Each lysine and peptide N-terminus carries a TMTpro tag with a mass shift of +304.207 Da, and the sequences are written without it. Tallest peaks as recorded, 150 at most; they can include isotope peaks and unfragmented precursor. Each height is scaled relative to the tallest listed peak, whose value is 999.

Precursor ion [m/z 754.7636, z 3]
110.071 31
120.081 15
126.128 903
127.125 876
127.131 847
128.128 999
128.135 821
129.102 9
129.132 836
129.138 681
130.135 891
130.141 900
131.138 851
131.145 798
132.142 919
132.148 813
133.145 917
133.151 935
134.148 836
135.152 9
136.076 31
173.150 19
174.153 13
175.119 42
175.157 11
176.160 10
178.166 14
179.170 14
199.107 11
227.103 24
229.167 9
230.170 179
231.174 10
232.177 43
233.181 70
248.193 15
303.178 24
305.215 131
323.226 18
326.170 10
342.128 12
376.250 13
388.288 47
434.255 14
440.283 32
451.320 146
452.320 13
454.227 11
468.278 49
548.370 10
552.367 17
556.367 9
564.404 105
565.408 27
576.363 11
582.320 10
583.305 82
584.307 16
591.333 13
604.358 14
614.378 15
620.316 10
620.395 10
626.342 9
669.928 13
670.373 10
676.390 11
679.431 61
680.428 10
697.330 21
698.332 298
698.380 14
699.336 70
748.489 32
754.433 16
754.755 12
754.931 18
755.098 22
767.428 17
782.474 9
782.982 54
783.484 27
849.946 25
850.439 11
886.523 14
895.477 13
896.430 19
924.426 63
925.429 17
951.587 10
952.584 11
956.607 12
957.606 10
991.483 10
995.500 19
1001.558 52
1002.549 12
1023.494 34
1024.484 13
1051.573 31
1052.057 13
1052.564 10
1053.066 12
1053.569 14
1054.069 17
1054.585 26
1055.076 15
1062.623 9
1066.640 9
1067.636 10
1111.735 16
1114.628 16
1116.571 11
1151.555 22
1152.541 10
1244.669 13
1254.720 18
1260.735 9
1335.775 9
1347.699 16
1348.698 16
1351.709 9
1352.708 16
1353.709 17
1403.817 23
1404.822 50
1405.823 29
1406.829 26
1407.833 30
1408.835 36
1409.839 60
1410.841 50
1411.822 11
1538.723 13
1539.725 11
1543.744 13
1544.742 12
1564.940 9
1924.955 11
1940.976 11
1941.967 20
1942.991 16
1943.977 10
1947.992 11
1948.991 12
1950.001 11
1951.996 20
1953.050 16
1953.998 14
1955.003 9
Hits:
- YDDPEVQKDIK (prob. 0.99)
Mods: only the fixed ones; Calculated mass: 2261.2725 Da; Cleavages seen: 9 of 10; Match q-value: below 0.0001; Protein match: Stress-70 protein, mitochondrial (HSPA9, P38646); Protein positions: 128-138; Organism: Homo sapiens; Precursor neutral mass: 2261.269 Da
Marked peaks: 128.128 -> tag reporter | 133.151 -> tag reporter | 132.142 -> tag reporter | 133.145 -> tag reporter | 126.128 -> tag reporter | 130.141 -> tag reporter | 130.135 -> tag reporter | 127.125 -> tag reporter | 131.138 -> tag reporter | 127.131 -> tag reporter | 129.132 -> tag reporter | 134.148 -> tag reporter | 128.135 -> tag reporter | 132.148 -> tag reporter | 131.145 -> tag reporter | 129.138 -> tag reporter | 698.332 -> b3+ | 451.320 -> y1+ | 305.215 -> cleaved tag | 564.404 -> y2+ | 583.305 -> b2+ | 699.336 -> b3+ isotope | 924.426 -> b5+ | 679.431 -> y3+ | 782.982 -> y8++ | 1001.558 -> int. PEVQKD | 468.278 -> b1+ | 1023.494 -> b6+ | 440.283 -> a1+ | 136.076 -> immonium Y | 565.408 -> y2+ isotope | 783.484 -> y8++ isotope | 849.946 -> b9++ | 1151.555 -> b7+ | 896.430 -> a5+ | 995.500 -> a6+ | 925.429 -> b5+ isotope | 584.307 -> b2+ isotope | 1111.735 -> y4+ | 452.320 -> y1+ isotope | 669.928 -> y6++ | 342.128 -> int. DPE | 454.227 -> int. PEVQ | 620.395 -> y5++ | 326.170 -> int. PEV | 556.367 -> y4++ | 135.152 -> tag reporter

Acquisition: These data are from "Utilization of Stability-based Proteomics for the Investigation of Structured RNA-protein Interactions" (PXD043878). Species of origin: Homo sapiens. Sample details: strain: LNCaP; material: nuclear lysate. Protease: trypsin. Instrument = Orbitrap Exploris 480; fragmentation = HCD.